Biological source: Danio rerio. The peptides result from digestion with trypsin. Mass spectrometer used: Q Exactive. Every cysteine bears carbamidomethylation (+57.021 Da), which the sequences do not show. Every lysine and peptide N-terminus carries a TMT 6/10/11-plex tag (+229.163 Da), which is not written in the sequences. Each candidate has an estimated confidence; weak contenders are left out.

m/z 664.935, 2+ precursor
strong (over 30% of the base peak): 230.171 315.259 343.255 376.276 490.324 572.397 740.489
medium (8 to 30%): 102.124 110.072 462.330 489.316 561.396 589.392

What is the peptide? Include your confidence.
- LFVPAPVK, probability 98%

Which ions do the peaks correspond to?
* 230.171 = cleaved tag
* 315.259 = a_1+
* 343.255 = b_1+
* 376.276 = y_1+
* 462.330 = a_2+
* 490.324 = b_2+
* 561.396 = a_3+
* 572.397 = y_3+
* 589.392 = b_3+
* 740.489 = y_5+